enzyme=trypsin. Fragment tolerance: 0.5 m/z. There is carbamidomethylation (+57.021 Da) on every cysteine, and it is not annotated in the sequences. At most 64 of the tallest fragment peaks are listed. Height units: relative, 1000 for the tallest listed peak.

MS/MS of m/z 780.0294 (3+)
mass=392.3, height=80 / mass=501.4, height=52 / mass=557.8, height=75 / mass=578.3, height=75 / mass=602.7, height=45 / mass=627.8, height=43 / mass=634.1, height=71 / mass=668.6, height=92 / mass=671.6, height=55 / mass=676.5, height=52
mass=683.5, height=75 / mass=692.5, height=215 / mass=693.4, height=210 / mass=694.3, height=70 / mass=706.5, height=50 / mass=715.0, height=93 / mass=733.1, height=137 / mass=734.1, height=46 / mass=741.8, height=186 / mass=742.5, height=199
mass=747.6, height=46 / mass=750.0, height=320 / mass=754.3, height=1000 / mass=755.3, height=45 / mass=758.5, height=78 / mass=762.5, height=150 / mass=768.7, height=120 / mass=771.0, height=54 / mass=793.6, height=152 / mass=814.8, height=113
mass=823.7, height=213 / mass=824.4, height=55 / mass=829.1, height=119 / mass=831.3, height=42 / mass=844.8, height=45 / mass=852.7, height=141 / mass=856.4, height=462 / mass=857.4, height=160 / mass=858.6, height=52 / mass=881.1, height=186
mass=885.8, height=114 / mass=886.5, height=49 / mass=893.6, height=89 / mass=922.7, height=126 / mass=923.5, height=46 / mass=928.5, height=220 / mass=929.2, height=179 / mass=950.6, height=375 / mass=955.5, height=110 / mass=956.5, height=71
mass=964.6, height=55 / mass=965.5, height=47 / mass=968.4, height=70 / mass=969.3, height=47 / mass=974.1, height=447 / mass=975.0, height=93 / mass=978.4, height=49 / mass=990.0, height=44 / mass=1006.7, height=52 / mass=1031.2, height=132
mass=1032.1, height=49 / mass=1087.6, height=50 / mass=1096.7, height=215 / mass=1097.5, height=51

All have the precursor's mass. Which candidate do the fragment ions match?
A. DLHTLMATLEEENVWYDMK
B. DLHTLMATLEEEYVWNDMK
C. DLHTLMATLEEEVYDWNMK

Choose C, DLHTLMATLEEEVYDWNMK. A count of matched b and y ions gives 8 for A, 9 for B and 15 for C.

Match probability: 0.99
Matched peaks: 754.3 [a7], 856.4 [y6], 974.1 [b16^2], 1096.7 [b18^2], 692.5 [b12^2], 823.7 [b14^2], 741.8 [b13^2 or y18^3], 881.1 [b15^2], 857.4 [y6 isotope], 733.1 [b13-H2O^2], 1031.2 [b17^2], 814.8 [y13^2 or b14-H2O^2], 955.5 [y7], 392.3 [y3], 578.3 [y4], 956.5 [y7 isotope]